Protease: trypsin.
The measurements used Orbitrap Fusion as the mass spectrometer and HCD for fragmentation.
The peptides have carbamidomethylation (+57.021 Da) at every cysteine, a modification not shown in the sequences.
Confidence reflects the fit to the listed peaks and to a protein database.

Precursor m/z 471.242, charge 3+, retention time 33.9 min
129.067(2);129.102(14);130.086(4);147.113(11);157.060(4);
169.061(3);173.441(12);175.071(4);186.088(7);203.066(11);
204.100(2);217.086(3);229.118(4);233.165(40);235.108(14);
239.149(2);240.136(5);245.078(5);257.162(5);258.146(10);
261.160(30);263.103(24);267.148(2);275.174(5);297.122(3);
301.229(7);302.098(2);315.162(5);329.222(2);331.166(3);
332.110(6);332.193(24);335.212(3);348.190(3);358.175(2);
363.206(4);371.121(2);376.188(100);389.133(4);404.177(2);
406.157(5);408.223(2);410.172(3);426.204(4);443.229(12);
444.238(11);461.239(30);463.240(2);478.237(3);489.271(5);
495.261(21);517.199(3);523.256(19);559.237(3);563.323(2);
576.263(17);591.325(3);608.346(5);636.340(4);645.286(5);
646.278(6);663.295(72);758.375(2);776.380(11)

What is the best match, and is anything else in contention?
{"FIDFLISDEGQK": "very strong"}

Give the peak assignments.
b3 (376.188), y6 (663.295), a2 (233.165), b2 (261.160), y4 (461.239), y3 (332.193), int DF (263.103), a4 (495.261), b4 (523.256), y5 (576.263), int DF-CO (235.108), y1-H2O (129.102), y4-H2O (443.229), y1 (147.113), y7 (776.380), int SD (203.066), y2-NH3 (258.146), int GQ (186.088), int SDE (332.110), a5 (608.346), int IDFL (489.271), y2-H2O (257.162), int DE (245.078), y2 (275.174), y6-H2O (645.286), int SDEG (389.133), b5 (636.340), y1-NH3 (130.086), int SD-CO (175.071), int ID (229.118), a3 (348.190), y5-NH3 (559.237), y7-H2O (758.375), int DEG (302.098), b3-H2O (358.175)

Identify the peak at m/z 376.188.
The ion observed at m/z 376.188 is b3. It represents the first 3 residues (FID), charge 1+.

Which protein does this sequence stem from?
ABC transporter, solute-binding protein (HMPREF0397_0709, D5RBX4), residues 287 to 298.

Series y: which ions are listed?
y1, y2, y3, y4, y5, y6 and y7.